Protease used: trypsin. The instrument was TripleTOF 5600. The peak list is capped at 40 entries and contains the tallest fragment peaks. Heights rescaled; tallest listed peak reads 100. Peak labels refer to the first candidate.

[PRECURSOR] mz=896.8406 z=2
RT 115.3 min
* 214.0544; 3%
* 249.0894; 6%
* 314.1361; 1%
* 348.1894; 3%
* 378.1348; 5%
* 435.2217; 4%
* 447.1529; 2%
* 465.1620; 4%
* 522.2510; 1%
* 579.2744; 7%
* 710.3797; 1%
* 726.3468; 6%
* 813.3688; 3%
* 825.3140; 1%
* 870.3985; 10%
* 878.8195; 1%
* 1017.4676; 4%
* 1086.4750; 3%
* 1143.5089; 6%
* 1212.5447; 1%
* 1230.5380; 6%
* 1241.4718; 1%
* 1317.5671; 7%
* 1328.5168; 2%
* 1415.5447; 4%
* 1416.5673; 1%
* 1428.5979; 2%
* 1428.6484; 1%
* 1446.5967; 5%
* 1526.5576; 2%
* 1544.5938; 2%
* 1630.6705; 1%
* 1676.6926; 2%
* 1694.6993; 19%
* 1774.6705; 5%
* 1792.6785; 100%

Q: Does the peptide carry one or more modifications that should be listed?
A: Yes. Mods: oxidation on M2 and phosphorylation on S7.

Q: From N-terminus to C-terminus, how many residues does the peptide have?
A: 18 residues.

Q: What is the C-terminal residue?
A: It is lysine (K).

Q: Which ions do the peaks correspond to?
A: 348.1894 = y4, 435.2217 = y5 +S, 522.2510 = y6 +S, 579.2744 = y7 +G, 726.3468 = y8 +F, 813.3688 = y9 +S, 870.3985 = y10 +G, 1017.4676 = y11 +F, 1241.4718 = y13 +GS[+79.9663], 1328.5168 = y14 +S, 1415.5447 = y15 +S, 1544.5938 = y16 +E, 249.0894 = b2 +TM[+15.9949], 378.1348 = b3 +E, 465.1620 = b4 +S, 1086.4750 = y12-H3PO4, 1143.5089 = y13-H3PO4, 1230.5380 = y14-H3PO4, 1317.5671 = y15-H3PO4, 1446.5967 = y16-H3PO4, 1526.5576 = y16-H2O, 314.1361 = b3-CH4SO, 447.1529 = b4-H2O, 825.3140 = b8-H3PO4, 1792.6785 = parent

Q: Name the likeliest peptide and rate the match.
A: TM[+15.9949]ESSGS[+79.9663]FGSFGSSGGSK
Chance of being right: 95%

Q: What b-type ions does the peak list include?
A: b2, b3 and b4.

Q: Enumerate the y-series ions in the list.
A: y4, y5, y6, y7, y8, y9, y10, y11, y13, y14, y15 and y16.